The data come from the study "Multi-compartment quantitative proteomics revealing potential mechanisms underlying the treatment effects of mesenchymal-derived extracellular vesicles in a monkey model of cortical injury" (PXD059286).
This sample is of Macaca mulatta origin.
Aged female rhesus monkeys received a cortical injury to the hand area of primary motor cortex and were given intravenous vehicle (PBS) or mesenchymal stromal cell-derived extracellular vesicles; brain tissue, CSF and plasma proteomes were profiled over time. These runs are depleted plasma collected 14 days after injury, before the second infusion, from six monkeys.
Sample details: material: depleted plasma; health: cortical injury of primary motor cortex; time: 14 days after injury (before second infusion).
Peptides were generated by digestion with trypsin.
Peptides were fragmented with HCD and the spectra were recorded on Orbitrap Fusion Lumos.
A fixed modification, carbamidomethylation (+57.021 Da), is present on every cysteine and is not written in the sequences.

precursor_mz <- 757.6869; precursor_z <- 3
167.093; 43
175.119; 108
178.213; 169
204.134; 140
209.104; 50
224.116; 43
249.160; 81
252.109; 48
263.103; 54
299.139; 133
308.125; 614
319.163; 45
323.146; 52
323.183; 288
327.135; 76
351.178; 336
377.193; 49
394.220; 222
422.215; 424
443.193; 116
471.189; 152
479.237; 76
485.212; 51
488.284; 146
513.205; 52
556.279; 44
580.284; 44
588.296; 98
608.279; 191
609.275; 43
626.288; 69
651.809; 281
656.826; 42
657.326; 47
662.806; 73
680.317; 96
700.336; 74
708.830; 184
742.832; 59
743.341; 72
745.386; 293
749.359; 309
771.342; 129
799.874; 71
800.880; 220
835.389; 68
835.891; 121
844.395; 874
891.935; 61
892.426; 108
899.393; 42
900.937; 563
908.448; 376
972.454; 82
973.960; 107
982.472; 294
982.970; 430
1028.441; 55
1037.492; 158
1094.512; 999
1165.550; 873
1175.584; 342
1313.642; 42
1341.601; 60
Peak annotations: 204.134 y2 | 319.163 y3 | 224.116 y4++ | 1175.584 y10 | 588.296 y10++ | 656.826 y11++ | 700.336 y12++ | 800.880 y14++ | 844.395 y15++ | 900.937 y16++ | 982.472 y17++ | 308.125 b3 | 471.189 b4 | 835.389 y15-H2O++ | 835.891 y15-NH3++ | 891.935 y16-H2O++ | 892.426 y16-NH3++ | 973.960 y17-NH3++ | 443.193 a4 | 657.326 y11++ M+1 | 982.970 y17++ M+1
Plausible peptides:
1. SGYYLSSNSHPLRTTCQDGK, high, 99%
Calculated monoisotopic mass: 2270.0386 Da
Mass error: +0.1 ppm
Share of listed intensity explained: 39%
Observed mass: 2270.039 Da
Order not fixed by the main ion series: S1-Y3, S7-N8, P11-C16, G19-K20